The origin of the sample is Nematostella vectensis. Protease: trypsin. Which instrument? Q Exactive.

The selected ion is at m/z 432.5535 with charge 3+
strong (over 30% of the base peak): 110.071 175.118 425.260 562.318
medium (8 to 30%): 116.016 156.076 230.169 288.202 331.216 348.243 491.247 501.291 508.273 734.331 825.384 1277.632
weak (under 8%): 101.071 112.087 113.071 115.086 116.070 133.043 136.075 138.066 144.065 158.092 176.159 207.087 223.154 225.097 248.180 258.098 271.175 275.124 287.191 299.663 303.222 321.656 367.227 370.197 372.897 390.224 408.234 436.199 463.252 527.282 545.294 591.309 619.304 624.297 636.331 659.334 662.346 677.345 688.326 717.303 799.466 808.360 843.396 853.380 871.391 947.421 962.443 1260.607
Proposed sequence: [+229.1629]-TC[+57.0215]QN[+0.9840]HHLR
Confidence: 0.99
Mods: a TMT 6/10/11-plex tag on the N-terminus, carbamidomethylation on C2 and deamidation on N4 | Chemical formula: C50[13C]4H87N18[15N]O16S | Calculated mass: 1294.6403 Da | Precursor error: -1.3 ppm | Bond coverage: 7 of 7 | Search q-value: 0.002 | Taxon: Nematostella vectensis | Neutral mass: 1294.639 Da | Order taken from the database: none
Assigned peaks:
ion	m/z
imm. H	110.071
y3	425.260
y4	562.318
y1	175.118
y2	288.202
b4	734.331
b2	491.247
whole tag	230.169
b1	331.216
imm. Q	101.071
y5	677.345
b5-18	853.380
int. HH	275.124
y3-17	408.234
b3	619.304
a2	463.252
y1-17	158.092
a3	591.309
a5	843.396
imm. C(cam)	133.043
b5^2	436.199
imm. R-17	112.087
b5	871.391
a1	303.222
b4-17	717.303
y2-17	271.175
y4-17	545.294